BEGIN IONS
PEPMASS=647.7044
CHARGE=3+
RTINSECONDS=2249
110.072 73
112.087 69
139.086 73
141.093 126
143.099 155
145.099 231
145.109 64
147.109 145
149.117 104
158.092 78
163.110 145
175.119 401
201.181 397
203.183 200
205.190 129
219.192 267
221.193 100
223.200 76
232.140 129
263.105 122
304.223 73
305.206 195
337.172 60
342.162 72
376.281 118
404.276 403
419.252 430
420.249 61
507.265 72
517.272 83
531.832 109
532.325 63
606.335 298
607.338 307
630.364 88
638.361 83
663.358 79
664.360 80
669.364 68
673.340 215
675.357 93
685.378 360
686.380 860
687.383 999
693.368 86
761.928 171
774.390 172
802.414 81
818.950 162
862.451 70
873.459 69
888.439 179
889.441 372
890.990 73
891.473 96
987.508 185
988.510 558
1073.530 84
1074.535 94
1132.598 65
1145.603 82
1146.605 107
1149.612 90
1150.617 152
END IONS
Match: (+304.21)-NPFTDK(+304.21)LVNER
Conf.: 90%
Close rivals: nothing close
Chemical formula: C72[13C]14H141N23[15N]2O25
Precursor mass error: -1.4 ppm
Intensity explained: 12%
Neutral mass: 1940.091 Da
Annotated peaks: 419.252: b1 | 175.119: y1 | 761.928: y10++ | 531.832: y6++ | 517.272: y4 | 158.092: y1-NH3 | 112.087: immonium R-NH3

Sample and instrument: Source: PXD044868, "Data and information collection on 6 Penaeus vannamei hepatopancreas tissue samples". Taxon: Penaeus vannamei. Sample conditions: material: hepatopancreas; treatment: white spot syndrome virus infection; time: 12 h post infection. Digestion was done with trypsin. Mass spectrometer used: Q Exactive HF.